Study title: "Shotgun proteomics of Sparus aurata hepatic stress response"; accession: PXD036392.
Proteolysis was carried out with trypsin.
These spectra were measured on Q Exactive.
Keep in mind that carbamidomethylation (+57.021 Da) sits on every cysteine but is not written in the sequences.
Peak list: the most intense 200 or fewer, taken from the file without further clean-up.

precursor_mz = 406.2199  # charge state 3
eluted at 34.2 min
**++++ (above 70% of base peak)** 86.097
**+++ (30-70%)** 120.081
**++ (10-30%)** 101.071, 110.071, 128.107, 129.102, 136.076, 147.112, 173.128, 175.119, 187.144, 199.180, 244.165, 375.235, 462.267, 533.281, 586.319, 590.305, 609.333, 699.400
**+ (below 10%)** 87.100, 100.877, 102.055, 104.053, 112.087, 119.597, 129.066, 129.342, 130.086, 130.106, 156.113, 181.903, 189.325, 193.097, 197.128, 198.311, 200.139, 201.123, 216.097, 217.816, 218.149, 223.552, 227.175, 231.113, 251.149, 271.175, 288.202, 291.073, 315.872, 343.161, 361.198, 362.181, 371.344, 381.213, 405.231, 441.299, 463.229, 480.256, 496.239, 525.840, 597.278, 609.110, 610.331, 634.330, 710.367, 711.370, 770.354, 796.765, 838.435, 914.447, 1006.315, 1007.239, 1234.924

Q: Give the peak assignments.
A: 175.119 is y1 | 288.202 is y2 | 375.235 is y3 | 462.267 is y4 | 609.333 is y5 | 838.435 is y7 | 480.256 is b4 | 271.175 is y2-NH3 | 361.198 is b3-H2O | 362.181 is b3-NH3 | 463.229 is b4-NH3 | 590.305 is b5-H2O | 101.071 is a1 | 173.128 is internal SL-CO | 201.123 is internal SL | 251.149 is internal IH | 86.097 is Imm-L/I | 110.071 is Imm-H | 112.087 is Imm-R-NH3 | 120.081 is Imm-F | 87.100 is Imm-L/I iso1 | 610.331 is y5 iso1

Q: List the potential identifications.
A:
  QIHTQFSSLR, near certain

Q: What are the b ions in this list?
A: b4.